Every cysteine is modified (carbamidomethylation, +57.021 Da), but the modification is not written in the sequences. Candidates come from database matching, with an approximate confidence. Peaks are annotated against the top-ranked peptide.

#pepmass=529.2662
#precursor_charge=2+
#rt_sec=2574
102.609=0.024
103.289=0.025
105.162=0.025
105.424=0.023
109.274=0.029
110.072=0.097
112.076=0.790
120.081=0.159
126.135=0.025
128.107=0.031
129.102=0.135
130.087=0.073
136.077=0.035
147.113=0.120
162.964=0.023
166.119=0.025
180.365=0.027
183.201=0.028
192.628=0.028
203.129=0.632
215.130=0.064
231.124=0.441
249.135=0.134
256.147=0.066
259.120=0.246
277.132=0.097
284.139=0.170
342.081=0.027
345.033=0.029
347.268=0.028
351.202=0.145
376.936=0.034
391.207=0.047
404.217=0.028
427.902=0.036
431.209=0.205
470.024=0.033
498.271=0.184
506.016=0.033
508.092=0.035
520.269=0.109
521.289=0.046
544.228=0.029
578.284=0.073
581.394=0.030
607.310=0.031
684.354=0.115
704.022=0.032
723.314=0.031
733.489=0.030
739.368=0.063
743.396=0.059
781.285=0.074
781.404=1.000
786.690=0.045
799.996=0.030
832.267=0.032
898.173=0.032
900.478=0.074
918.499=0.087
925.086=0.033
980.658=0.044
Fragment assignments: 147.113 y1 +K, 351.202 y3 +FG, 498.271 y4 +F, 684.354 y5 +W, 781.404 y6 +P, 391.207 y6++, 277.132 b2 +(ac)-PH, 129.102 y1-H2O, 130.087 y1-NH3, 259.120 b2-H2O, 112.076 a1, 249.135 a2, 256.147 internal PW-CO, 284.139 internal PW, 431.209 internal PWF, 110.072 Imm-H, 120.081 Imm-F
Shortlist:
1. (ac)-PHPWFFGK 99%
Molecular formula: C55H68N12O10
Error: -0.3 ppm
Matched intensity: 58%
Source protein: Growth factor receptor-bound protein 2 (GRB2, P62993)
Position in protein: 57-64
Organism: Homo sapiens

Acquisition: The material is from Homo sapiens. Enzymatic digestion was performed using trypsin. MS/MS fragmentation: HCD.